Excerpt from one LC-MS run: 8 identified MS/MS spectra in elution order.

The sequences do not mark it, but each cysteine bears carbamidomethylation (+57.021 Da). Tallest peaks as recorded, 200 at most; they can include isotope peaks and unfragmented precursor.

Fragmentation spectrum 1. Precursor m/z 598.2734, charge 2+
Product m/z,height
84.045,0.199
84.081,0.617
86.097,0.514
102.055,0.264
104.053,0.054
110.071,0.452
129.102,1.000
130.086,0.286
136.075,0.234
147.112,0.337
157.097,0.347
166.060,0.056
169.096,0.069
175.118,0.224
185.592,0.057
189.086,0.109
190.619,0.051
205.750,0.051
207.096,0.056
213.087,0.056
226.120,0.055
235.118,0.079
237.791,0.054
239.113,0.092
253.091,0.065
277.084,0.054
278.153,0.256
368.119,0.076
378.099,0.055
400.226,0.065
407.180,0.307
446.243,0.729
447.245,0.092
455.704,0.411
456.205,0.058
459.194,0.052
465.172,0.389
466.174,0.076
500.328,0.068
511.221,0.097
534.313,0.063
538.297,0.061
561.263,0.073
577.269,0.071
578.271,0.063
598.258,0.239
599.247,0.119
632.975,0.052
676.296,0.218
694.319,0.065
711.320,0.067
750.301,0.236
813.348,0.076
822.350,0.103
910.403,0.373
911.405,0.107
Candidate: GVEPHDDPAMK
Confidence: firm, 99%
Elemental formula: C50H78N14O18S; Calculated mass: 1194.5339 Da; Error: -1.4 ppm; Matched intensity: 73%; Organism: Mytilus edulis; Order not shown by the fragments: G1-V2, P8-A9
Assignments: Imm-E-18 84.045; Imm-K-17 84.081; Imm-E 102.055; Imm-M 104.053; Imm-H 110.071; a2 129.102; y1-17 130.086; y1 147.112; b2 157.097; internal-PA 169.096; internal-DP 213.087; internal-PH 235.118; internal-HD 253.091; y2 278.153; internal-HDD 368.119; y7^2 407.180; y4 446.243; y4 iso1 447.245; y8^2 455.704; y8^2 iso1 456.205; internal-PHDD 465.172; internal-PHDD iso1 466.174; y9-18^2 511.221; y5 561.263; y6 676.296; b7 750.301; y7 813.348; y8 910.403; y8 iso1 911.405

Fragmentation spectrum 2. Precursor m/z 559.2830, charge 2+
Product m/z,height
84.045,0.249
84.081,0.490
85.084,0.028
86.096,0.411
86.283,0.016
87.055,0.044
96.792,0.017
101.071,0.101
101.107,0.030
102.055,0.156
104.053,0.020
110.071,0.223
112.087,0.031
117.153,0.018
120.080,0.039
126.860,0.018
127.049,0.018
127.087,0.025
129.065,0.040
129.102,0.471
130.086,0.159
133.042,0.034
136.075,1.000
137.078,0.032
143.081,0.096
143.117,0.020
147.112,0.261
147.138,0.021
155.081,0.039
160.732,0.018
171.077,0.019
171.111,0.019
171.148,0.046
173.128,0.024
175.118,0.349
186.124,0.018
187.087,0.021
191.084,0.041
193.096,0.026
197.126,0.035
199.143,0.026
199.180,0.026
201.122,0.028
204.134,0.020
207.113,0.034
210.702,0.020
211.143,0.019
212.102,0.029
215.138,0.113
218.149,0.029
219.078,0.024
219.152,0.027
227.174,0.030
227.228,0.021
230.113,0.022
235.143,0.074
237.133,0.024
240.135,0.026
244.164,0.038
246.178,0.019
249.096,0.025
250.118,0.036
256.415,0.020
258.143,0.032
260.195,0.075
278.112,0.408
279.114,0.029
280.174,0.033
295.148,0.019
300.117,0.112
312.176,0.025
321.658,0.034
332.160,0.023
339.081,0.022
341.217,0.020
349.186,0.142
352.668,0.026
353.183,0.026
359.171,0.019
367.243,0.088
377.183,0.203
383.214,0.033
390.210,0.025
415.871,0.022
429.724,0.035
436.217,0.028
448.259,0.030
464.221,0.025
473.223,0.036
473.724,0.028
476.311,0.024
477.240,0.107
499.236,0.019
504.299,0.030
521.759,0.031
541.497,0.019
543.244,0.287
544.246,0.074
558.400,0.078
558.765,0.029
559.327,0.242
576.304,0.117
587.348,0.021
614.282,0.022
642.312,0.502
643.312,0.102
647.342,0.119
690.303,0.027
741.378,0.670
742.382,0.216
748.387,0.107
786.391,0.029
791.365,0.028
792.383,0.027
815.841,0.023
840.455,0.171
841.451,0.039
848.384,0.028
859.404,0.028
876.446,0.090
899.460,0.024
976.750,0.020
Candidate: GGYVVVCAHR
Confidence: firm, 99%
Elemental formula: C48H76N16O13S; Calculated mass: 1116.5498 Da; Error: +1.4 ppm; Matched intensity: 46%; Organism: Mytilus edulis; Order not shown by the fragments: G1-Y3
Assignments: a2 87.055; Imm-H 110.071; Imm-R-17 112.087; Imm-C(cam) 133.042; Imm-Y 136.075; Imm-Y iso1 137.078; internal-VV-28 171.148; y1 175.118; internal-VV 199.143; a3 250.118; b3 278.112; b3 iso1 279.114; y2-17 295.148; y2 312.176; y5^2 321.658; a4 349.186; b4-18 359.171; b4 377.183; y3 383.214; y4 543.244; y4 iso1 544.246; y5 642.312; y5 iso1 643.312; y6 741.378; y6 iso1 742.382; y7 840.455; y7 iso1 841.451

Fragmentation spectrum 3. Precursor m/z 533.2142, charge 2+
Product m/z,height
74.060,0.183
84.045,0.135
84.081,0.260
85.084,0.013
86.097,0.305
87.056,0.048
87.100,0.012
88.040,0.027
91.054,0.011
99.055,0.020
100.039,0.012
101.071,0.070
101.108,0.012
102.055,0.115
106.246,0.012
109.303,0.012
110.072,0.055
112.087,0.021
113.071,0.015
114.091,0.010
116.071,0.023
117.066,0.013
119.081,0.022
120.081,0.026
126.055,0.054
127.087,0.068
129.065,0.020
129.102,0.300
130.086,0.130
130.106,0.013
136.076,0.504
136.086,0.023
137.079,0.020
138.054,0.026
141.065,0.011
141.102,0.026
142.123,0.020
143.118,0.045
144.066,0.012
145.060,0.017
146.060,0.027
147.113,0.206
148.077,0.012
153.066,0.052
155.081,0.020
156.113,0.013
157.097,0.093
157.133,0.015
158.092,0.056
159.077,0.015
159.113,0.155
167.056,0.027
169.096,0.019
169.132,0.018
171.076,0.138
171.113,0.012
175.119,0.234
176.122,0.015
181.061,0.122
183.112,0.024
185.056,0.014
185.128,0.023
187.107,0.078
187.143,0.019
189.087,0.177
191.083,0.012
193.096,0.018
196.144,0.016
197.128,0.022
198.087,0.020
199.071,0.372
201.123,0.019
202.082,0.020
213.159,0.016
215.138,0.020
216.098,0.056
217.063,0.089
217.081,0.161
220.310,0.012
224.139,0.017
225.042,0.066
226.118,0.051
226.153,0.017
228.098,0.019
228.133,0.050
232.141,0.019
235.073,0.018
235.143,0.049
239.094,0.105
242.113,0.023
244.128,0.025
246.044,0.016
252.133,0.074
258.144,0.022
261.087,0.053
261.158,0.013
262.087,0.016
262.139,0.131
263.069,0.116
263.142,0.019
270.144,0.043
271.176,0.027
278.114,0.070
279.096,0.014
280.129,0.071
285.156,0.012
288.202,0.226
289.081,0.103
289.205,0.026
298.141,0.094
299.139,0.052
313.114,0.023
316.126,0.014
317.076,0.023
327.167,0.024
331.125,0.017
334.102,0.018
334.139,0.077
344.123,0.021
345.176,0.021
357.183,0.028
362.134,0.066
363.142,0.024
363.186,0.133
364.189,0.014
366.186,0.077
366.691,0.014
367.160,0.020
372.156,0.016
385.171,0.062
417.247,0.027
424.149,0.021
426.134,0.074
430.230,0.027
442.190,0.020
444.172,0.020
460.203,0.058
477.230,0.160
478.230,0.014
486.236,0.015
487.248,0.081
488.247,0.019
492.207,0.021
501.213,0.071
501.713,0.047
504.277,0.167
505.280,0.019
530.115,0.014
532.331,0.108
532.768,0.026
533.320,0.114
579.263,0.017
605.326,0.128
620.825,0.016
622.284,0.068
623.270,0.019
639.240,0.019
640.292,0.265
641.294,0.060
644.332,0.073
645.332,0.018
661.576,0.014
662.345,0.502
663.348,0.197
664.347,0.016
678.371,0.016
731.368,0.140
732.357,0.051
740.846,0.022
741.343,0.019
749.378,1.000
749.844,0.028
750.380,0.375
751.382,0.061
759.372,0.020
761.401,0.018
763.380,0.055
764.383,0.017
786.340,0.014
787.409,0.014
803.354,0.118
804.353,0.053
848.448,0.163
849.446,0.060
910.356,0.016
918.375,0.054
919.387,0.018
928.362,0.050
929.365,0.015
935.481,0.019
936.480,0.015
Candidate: M[Oxidation]DYYNTDK
Confidence: firm, 99%
Elemental formula: C45H64N10O18S; Calculated mass: 1064.4121 Da; Error: +1.7 ppm; Matched intensity: 30%; Organism: Mytilus edulis; Order not shown by the fragments: none
Assignments: Imm-T 74.060; Imm-K-17 84.081; Imm-K-17 iso1 85.084; Imm-N 87.056; Imm-D 88.040; Imm-K 101.108; y1-18 129.102; y1-17 130.086; y1-18 iso1 130.106; Imm-Y 136.076; Imm-Y iso1 137.079; y1 147.113; b2-64 199.071; a2 235.073; y2-18 244.128; y2 262.139; b2 263.069; y2 iso1 263.142; internal-NTD-18 313.114; internal-NTD 331.125; y3-18 345.176; b3-64 362.134; y3 363.186; y3 iso1 364.189; b3 426.134; y4-17 460.203; y4 477.230; y4 iso1 478.230; p-64^2 501.213; p-64^2 iso1 501.713; y5-18 622.284; y5-17 623.270; b5-64 639.240; y5 640.292; y5 iso1 641.294; y6 803.354; y6 iso1 804.353; y7 918.375

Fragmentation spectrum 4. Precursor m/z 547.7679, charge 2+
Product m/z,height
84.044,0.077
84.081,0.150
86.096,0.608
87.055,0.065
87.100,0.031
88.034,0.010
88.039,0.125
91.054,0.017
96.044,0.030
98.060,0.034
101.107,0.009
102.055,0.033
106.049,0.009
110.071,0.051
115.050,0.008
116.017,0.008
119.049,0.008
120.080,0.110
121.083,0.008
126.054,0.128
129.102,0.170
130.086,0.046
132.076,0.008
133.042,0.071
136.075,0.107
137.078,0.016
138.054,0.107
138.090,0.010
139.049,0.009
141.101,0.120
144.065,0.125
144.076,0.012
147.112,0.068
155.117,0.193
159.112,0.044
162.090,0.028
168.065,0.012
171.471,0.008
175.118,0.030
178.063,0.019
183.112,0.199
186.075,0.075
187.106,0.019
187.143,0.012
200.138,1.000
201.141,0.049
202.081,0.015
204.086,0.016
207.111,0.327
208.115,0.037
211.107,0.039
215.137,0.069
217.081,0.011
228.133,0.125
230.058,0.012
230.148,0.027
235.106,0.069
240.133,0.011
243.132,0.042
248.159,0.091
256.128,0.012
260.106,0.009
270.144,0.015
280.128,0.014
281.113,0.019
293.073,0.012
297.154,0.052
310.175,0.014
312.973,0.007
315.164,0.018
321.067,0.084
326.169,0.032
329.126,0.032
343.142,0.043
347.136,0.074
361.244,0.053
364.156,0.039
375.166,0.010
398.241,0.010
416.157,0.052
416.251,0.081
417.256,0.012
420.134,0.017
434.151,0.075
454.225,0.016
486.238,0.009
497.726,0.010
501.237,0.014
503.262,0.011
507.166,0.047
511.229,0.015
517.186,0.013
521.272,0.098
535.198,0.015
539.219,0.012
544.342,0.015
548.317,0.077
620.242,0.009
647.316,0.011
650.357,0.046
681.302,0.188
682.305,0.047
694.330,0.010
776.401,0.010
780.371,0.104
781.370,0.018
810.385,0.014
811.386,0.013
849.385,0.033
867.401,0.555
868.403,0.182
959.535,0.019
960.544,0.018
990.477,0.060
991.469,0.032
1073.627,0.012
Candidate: NISVCCLTK
Confidence: firm, 99%
Elemental formula: C44H79N13O15S2; Calculated mass: 1093.5260 Da; Error: -4.3 ppm; Matched intensity: 59%; Order not shown by the fragments: N1-I2
Assignments: Imm-K-17 84.081; Imm-L/I 86.096; a1 87.055; Imm-L/I iso1 87.100; Imm-K 101.107; y1-18 129.102; y1-17 130.086; Imm-C(cam) 133.042; y1 147.112; internal-SV-28 159.112; internal-SV 187.106; internal-LT-28 187.143; a2 200.138; a2 iso1 201.141; b2-17 211.107; internal-LT 215.137; b2 228.133; y2-18 230.148; y2 248.159; internal-VC 260.106; internal-CC-28 293.073; b3-18 297.154; b3 315.164; internal-CC 321.067; internal-SVC-18 329.126; internal-SVC 347.136; y3 361.244; internal-CLT 375.166; internal-VCC 420.134; internal-CCL 434.151; y4-18 503.262; internal-SVCC 507.166; y4 521.272; internal-CCLT 535.198; y5 681.302; y5 iso1 682.305; y6 780.371; y6 iso1 781.370; y7-18 849.385; y7 867.401; y7 iso1 868.403

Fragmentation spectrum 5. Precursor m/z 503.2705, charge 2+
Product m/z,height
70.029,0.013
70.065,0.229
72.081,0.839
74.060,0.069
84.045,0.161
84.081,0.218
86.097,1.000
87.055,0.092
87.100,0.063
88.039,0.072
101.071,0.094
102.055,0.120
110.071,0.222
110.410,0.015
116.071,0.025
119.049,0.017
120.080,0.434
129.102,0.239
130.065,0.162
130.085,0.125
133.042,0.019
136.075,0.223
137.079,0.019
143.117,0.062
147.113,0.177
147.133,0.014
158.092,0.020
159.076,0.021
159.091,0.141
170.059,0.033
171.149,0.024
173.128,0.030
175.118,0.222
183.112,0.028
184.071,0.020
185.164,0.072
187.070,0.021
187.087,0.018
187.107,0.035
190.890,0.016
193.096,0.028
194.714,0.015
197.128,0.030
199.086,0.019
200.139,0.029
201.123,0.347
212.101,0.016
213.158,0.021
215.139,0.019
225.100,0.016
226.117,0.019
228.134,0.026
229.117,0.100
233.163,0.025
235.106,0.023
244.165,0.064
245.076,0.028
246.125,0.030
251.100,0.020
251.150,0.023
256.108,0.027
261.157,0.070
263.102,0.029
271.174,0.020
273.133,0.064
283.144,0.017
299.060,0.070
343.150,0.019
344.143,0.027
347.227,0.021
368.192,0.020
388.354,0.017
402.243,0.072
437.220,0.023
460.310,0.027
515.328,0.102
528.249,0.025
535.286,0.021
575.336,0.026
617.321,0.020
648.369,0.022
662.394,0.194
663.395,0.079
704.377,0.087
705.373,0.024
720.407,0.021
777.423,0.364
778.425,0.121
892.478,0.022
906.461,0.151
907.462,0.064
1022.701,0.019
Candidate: VEDFLNLR
Confidence: firm, 99%
Elemental formula: C45H72N12O14; Calculated mass: 1004.5291 Da; Error: -2.6 ppm; Matched intensity: 60%; Organism: Mytilus edulis; Order not shown by the fragments: N6-L7
Assignments: Imm-V 72.081; Imm-E-18 84.045; Imm-L/I 86.097; Imm-N 87.055; Imm-L/I iso1 87.100; Imm-D 88.039; Imm-E 102.055; Imm-F 120.080; y1-17 158.092; y1 175.118; internal-LN-28 200.139; a2 201.123; internal-LN 228.134; b2 229.117; internal-FL-28 233.163; internal-DF-28 235.106; internal-ED 245.076; internal-FL 261.157; internal-DF 263.102; y2-17 271.174; b3 344.143; y3 402.243; y4 515.328; y5 662.394; y5 iso1 663.395; y6 777.423; y6 iso1 778.425; y7 906.461; y7 iso1 907.462

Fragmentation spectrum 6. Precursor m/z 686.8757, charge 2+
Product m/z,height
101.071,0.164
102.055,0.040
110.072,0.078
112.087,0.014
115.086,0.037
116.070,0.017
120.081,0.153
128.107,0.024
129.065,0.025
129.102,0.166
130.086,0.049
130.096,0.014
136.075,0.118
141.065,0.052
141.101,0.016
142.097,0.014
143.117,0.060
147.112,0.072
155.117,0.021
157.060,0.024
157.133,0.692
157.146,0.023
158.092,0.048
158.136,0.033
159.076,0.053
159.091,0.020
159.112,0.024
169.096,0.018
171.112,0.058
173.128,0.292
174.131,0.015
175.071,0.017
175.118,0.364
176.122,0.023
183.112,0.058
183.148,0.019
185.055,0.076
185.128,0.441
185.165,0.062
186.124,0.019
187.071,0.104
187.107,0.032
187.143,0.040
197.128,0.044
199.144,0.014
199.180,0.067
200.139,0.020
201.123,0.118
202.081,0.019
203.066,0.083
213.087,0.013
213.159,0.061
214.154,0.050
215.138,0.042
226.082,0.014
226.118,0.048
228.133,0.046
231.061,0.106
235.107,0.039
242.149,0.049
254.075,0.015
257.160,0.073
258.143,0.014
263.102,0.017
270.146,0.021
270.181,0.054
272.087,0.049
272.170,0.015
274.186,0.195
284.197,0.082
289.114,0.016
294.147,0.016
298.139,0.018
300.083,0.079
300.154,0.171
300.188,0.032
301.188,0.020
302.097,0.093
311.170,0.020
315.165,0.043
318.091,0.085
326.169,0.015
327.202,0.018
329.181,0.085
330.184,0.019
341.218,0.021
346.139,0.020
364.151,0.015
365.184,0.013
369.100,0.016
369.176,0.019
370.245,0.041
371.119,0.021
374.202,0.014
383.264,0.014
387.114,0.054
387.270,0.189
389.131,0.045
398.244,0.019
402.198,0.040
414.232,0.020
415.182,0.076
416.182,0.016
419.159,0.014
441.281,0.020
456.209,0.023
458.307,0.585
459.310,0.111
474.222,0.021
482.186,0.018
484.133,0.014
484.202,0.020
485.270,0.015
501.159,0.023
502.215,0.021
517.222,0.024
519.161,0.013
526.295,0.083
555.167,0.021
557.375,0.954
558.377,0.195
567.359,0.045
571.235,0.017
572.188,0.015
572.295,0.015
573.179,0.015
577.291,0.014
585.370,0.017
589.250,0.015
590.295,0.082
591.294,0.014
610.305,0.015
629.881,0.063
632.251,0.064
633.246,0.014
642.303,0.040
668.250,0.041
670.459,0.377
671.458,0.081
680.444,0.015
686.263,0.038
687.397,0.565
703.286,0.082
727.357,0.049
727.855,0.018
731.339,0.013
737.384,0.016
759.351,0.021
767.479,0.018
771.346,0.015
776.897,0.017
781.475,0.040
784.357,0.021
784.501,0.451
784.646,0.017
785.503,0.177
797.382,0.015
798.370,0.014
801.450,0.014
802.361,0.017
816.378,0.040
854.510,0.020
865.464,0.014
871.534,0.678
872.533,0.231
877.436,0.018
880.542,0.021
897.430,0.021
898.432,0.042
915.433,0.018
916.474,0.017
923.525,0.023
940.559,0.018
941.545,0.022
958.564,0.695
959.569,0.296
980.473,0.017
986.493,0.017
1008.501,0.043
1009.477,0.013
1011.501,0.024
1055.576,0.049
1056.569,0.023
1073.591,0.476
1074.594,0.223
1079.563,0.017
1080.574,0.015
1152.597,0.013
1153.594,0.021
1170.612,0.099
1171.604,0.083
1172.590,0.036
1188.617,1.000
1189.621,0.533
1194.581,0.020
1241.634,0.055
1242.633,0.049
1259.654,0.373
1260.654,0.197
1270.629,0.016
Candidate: LADDSSNIVALVR
Confidence: firm, 99%
Elemental formula: C58H101N17O21; Calculated mass: 1371.7358 Da; Error: +0.8 ppm; Matched intensity: 71%; Organism: Mytilus edulis; Order not shown by the fragments: none
Assignments: Imm-R-17 112.087; internal-VA-28 143.117; internal-SS-18 157.060; a2 157.133; y1-17 158.092; a2 iso1 158.136; internal-AD-28 159.076; internal-VA 171.112; internal-SS 175.071; y1 175.118; y1 iso1 176.122; internal-DS-18 185.055; b2 185.128; internal-IV-28 185.165; internal-AD 187.071; internal-NI-28 200.139; internal-SN 202.081; internal-DS 203.066; internal-IV 213.159; internal-NI 228.133; internal-DD 231.061; y2-17 257.160; y2 274.186; internal-IVA 284.197; internal-SSN 289.114; internal-DDS-18 300.083; b3 300.154; internal-ADD 302.097; internal-SNI 315.165; internal-DDS 318.091; internal-NIV 327.202; y3-17 370.245; internal-VALV 383.264; y3 387.270; internal-ADDS 389.131; internal-SSNI 402.198; internal-SNIV 414.232; b4 415.182; b4 iso1 416.182; y4-17 441.281; y4 458.307; y4 iso1 459.310; a5 474.222; b5-18 484.202; b5 502.215; y5 557.375; y5 iso1 558.377; b6-18 571.235; b6 589.250; y6 670.459; y6 iso1 671.458; b7 703.286; y7-17 767.479; y7 784.501; y7 iso1 785.503; b8 816.378; y8-17 854.510; y8 871.534; y8 iso1 872.533; b9-18 897.430; b9 915.433; y9-18 940.559; y9-17 941.545; y9 958.564; y9 iso1 959.569; y10-18 1055.576; y10 1073.591; y10 iso1 1074.594; y11-18 1170.612; y11 1188.617; y11 iso1 1189.621; y12-18 1241.634; y12-18 iso1 1242.633; y12 1259.654; y12 iso1 1260.654

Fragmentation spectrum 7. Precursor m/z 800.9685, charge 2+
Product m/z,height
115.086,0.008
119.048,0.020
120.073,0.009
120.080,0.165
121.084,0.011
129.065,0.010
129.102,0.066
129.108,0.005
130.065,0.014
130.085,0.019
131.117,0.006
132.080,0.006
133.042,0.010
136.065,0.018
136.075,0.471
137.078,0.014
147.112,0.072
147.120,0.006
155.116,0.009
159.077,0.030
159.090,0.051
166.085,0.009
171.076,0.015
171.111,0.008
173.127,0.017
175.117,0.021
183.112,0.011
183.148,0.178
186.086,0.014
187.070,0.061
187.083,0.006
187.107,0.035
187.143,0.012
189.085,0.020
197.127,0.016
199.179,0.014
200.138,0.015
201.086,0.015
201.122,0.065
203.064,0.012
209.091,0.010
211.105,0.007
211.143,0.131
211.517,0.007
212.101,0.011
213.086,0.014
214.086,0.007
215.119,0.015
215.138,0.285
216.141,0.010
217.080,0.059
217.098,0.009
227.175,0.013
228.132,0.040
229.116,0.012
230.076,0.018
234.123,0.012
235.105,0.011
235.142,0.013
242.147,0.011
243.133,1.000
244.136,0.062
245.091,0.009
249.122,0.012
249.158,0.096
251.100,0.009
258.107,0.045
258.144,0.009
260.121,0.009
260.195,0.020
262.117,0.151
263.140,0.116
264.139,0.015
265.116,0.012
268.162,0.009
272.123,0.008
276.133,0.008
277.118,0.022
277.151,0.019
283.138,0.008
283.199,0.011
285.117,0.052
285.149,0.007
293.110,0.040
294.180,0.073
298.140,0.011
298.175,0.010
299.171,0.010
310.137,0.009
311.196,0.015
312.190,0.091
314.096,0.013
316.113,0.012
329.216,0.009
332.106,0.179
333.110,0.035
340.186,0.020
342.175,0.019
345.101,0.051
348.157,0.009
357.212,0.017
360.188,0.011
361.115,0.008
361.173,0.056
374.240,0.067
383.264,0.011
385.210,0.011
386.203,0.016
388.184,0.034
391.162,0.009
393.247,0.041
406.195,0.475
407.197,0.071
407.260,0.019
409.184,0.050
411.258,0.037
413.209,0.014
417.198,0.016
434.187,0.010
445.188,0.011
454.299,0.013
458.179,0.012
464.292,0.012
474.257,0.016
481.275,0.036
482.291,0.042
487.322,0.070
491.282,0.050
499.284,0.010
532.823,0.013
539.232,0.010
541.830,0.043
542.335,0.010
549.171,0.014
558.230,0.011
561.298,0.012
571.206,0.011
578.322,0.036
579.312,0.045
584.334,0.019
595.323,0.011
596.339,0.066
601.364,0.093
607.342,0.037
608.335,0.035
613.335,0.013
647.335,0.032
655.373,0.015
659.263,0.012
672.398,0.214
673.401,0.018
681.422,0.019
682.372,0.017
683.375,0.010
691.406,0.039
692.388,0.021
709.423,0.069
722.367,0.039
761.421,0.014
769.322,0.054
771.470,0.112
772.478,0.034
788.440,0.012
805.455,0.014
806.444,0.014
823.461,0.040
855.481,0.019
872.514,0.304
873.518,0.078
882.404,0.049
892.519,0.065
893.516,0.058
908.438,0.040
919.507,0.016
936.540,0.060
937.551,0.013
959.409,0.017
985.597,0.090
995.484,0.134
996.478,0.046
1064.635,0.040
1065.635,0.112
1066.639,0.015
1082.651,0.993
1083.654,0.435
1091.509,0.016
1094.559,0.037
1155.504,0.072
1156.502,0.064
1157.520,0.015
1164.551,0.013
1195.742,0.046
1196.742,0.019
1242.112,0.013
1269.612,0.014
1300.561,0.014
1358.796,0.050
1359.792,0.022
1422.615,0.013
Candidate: LEYLPITVANLNLK
Confidence: firm, 99%
Elemental formula: C75H125N17O21; Calculated mass: 1599.9236 Da; Error: -0.7 ppm; Matched intensity: 65%; Organism: Mytilus edulis; Order not shown by the fragments: L1-E2
Assignments: y1-18 129.102; y1-17 130.085; Imm-Y 136.075; Imm-Y iso1 137.078; y1 147.112; internal-VA 171.111; internal-TV-28 173.127; internal-TV-18 183.112; internal-LP-28 183.148; internal-AN 186.086; internal-NL-28 200.138; internal-TV 201.122; internal-LP 211.143; a2 215.138; a2 iso1 216.141; internal-NL 228.132; b2 243.133; b2 iso1 244.136; internal-YL-28 249.158; y2 260.195; internal-EY-28 265.116; internal-YL 277.151; internal-EY 293.110; internal-PIT-18 294.180; internal-ANL 299.171; internal-PIT 312.190; internal-NLN 342.175; y3-17 357.212; y3 374.240; internal-TVAN 386.203; b3-18 388.184; b3 406.195; b3 iso1 407.197; internal-PITV 411.258; internal-ANLN 413.209; internal-PITVA 482.291; y4 487.322; y10-18^2 532.823; y10^2 541.830; y10^2 iso1 542.335; y5-17 584.334; internal-PITVAN 596.339; y5 601.364; y6-17 655.373; y6 672.398; y6 iso1 673.401; y7 771.470; y7 iso1 772.478; y8-17 855.481; y8 872.514; y8 iso1 873.518; y9 985.597; y10-18 1064.635; y10-17 1065.635; y10-17 iso1 1066.639; y10 1082.651; y10 iso1 1083.654; y11 1195.742; y11 iso1 1196.742; y12 1358.796; y12 iso1 1359.792

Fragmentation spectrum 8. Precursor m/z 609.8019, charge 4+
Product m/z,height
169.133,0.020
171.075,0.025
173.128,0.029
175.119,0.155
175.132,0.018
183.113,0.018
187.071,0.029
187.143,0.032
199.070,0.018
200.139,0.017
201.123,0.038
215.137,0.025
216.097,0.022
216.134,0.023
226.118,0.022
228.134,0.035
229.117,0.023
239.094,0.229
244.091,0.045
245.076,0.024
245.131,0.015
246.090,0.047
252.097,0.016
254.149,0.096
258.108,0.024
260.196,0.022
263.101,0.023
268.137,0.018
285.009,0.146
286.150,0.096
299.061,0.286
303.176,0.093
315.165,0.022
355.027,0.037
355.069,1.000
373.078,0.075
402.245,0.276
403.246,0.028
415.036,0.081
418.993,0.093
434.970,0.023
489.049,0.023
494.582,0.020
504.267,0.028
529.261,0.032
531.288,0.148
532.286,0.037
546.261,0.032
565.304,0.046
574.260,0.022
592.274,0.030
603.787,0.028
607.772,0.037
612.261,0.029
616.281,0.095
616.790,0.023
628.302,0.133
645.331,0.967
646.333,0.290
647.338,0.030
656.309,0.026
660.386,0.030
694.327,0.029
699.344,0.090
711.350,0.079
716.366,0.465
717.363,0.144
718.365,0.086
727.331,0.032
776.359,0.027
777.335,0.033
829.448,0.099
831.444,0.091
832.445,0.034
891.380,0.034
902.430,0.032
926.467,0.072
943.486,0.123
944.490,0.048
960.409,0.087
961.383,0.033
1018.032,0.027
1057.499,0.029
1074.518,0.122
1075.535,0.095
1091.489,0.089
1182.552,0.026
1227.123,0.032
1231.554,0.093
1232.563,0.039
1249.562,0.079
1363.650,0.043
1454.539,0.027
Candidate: GTLGEADKEFNSIMNLANEVQR
Confidence: firm, 99%
Elemental formula: C102H166N30O37S; Calculated mass: 2435.1751 Da; Error: +1.4 ppm; Matched intensity: 56%; Organism: Mytilus edulis; Order not shown by the fragments: G1-A6, D7-S12
Assignments: internal-SI-28 173.128; y1 175.119; internal-SI-18 183.113; internal-GE 187.071; internal-TL-28 187.143; internal-NL-28 200.139; internal-SI 201.123; internal-TL 215.137; internal-NE-28 216.097; internal-NL 228.134; internal-EV 229.117; internal-NE 244.091; internal-IM 245.131; internal-MN 246.090; b3-18 254.149; internal-GEA 258.108; y2-17 286.150; y2 303.176; internal-ADK 315.165; y3 402.245; y3 iso1 403.246; b6 529.261; y4 531.288; b12-18^2 616.281; y5-17 628.302; y5 645.331; y5 iso1 646.333; y5 iso2 647.338; y6-17 699.344; y6 716.366; y6 iso1 717.363; y6 iso2 718.365; y7 829.448; y8-17 926.467; y8 943.486; y8 iso1 944.490; y9-17 1057.499; y9 1074.518; b12-18 1231.554; b12-18 iso1 1232.563; b12 1249.562

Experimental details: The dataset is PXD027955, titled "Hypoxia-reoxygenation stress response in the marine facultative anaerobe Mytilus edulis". Origin (species): Mytilus edulis. Sample details: material: digestive gland mitochondria; extract: phosphoprotein enrichment; treatment: normoxic control. Cleaved with trypsin. MS/MS acquired on Q Exactive.